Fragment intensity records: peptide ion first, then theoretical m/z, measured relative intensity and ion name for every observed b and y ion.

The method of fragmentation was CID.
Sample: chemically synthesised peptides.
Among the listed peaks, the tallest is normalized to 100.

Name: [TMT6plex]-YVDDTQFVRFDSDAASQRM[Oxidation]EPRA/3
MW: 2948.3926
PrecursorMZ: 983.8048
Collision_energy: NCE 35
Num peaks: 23
343.209 47 y3
393.234 12 b1
566.780 41 y10++
607.329 47 b3
667.810 35 y12++
677.354 12 b9++
722.356 71 b4
808.401 71 b11++
876.908 6 y15++
903.447 6 y7
909.431 65 b13++
926.442 12 y16++
944.949 18 b14++
951.462 100 b6
1098.531 12 b7
1114.529 35 y19++
1132.553 24 y10
1172.043 6 y20++
1304.103 71 b20++
1334.612 12 y12
1353.700 6 b9
1615.795 12 b11
1817.854 12 b13

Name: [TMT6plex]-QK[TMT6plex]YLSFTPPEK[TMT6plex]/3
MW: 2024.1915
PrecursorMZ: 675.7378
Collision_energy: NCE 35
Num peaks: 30
301.689 10 y3++
350.216 35 y4++
358.229 6 b1
376.276 19 y1
400.739 2 y5++
439.779 17 b3++
474.274 2 y6++
496.321 17 b4++
505.318 12 y2
517.790 1 y7++
539.837 23 b5++
574.332 2 y8++
602.371 33 y3
613.371 34 b6++
655.863 25 y9++
663.895 100 b7++
699.424 94 y4
712.421 3 b8++
715.487 2 b2
800.472 14 y5
825.469 6 b10++
834.492 7 y10++
878.550 3 b3
947.540 5 y6
991.634 3 b4
1034.572 7 y7
1078.666 3 b5
1147.656 1 y8
1225.734 3 b6
1326.782 13 b7

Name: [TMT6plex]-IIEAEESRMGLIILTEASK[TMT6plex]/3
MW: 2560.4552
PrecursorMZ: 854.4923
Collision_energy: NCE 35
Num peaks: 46
332.197 1 y4++
343.254 14 b1
376.276 28 y1
456.338 11 b2
463.308 22 y2
534.345 32 y3
552.347 2 y8++
579.322 6 b8++
585.381 21 b3
637.400 3 y10++
644.842 6 b9++
656.418 8 b4
663.387 21 y4
673.353 8 b10++
702.920 2 y11++
729.895 18 b11++
764.435 51 y5
780.971 5 y12++
785.461 24 b5
786.437 49 b12++
824.487 100 y13++
842.979 29 b13++
877.519 23 y6
889.008 12 y14++
899.521 62 b14++
914.503 34 b6
950.045 15 b15++
953.529 8 y15++
989.048 24 y16++
990.603 19 y7
1001.535 6 b7
1014.566 48 b16++
1050.085 14 b17++
1053.569 22 y17++
1093.601 16 b18++
1103.687 6 y8
1110.111 65 y18++
1157.636 9 b8
1216.771 3 y9
1273.793 5 y10
1288.677 3 b9
1345.698 2 b10
1404.833 5 y11
1458.782 4 b11
1571.866 2 b12
1684.951 2 b13